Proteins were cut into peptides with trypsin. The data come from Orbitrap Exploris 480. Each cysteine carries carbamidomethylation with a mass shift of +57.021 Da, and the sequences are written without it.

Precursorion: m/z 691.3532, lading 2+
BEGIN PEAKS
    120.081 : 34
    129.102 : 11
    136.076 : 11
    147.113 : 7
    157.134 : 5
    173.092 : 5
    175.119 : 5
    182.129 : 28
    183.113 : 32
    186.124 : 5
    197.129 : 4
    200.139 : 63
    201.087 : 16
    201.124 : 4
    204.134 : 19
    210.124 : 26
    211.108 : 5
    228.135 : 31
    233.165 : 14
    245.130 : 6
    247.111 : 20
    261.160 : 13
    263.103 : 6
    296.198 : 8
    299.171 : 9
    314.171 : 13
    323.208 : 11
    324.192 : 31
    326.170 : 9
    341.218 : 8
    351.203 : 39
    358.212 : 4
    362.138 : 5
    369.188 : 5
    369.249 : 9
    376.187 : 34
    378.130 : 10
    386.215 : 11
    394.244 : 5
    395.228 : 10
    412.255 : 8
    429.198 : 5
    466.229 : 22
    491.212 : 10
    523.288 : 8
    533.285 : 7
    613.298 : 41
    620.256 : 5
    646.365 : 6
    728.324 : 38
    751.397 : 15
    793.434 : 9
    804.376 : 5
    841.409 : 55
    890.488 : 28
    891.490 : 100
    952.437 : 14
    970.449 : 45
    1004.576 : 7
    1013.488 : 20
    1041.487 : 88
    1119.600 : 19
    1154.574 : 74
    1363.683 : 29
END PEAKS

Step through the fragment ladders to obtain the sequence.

A precursor at m/z 691.3532 with charge 2+ means a neutral mass of 1380.692 Da.

y fragments, read from the C-terminus, starting with one water and one proton (19.018):
y1 147.113: +128.095 = K
y2 204.134: +57.021 = G
y3 351.203: +147.069 = F
y4 466.229: +115.026 = D
y5 613.298: +147.069 = F
y6 728.324: +115.026 = D
y7 841.409: +113.085 = L/I
y8 970.449: +129.040 = E
y9 1041.487: +71.038 = A
y10 1154.574: +113.087 = L/I
MH+ exceeds the last y ion by 227.13, corresponding to maybe A + R, or L/I + N, or Q + V; order not shown

Reading from the N-terminal end, the b series starts at a proton (1.007):
b2 228.135: +227.128 = maybe A + R, or L/I + N, or Q + V; order not shown
b3 341.218: +113.083 = L/I
b4 412.255: +71.037 = A

Partial sequence: (227.128 Da)LAELDFDFGK. L stands for leucine or isoleucine, which have the same mass.

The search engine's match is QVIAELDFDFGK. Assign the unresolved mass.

Gap 227.128 -> QV (227.127)
Calculated mass 1380.693 Da; observed 1380.692 Da.

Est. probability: 0.99
Identified fragments: 147.113 is y1, 204.134 is y2, 351.203 is y3, 466.229 is y4, 613.298 is y5, 728.324 is y6, 841.409 is y7, 970.449 is y8, 1041.487 is y9, 1154.574 is y10, 228.135 is b2, 341.218 is b3, 412.255 is b4, 129.102 is y1-H2O, 186.124 is y2-H2O, 952.437 is y8-H2O, 210.124 is b2-H2O, 211.108 is b2-NH3, 323.208 is b3-H2O, 324.192 is b3-NH3, 394.244 is b4-H2O, 395.228 is b4-NH3, 523.288 is b5-H2O, 751.397 is b7-H2O, 1013.488 is b9-H2O, 200.139 is a2, 173.092 is internal AE-CO, 201.087 is internal AE, 263.103 is internal DF, 314.171 is internal IAE, 376.187 is internal LDF, 378.130 is internal DFD, 429.198 is internal AELD, 491.212 is internal LDFD, 120.081 is immonium F